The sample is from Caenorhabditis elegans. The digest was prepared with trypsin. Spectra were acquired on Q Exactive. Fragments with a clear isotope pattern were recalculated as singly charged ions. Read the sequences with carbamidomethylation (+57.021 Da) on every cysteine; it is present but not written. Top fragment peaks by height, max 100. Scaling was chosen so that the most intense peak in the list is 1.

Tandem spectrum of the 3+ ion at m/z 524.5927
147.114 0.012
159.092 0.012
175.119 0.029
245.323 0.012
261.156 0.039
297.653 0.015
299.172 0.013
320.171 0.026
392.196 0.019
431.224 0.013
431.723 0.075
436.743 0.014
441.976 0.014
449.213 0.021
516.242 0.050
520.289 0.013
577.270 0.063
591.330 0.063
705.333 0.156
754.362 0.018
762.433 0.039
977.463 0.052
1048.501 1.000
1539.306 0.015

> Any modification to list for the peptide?
No, nothing to report.

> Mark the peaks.
147.11 y1 | 261.16 y2 | 320.17 b2 | 392.20 y3 | 449.21 b3 | 577.27 b4 | 705.33 b5 | 754.36 y6

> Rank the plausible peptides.
RYEQQLNTFMNK, probability 99%

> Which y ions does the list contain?
y1, y2, y3 and y6.

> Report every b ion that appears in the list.
b2, b3, b4 and b5.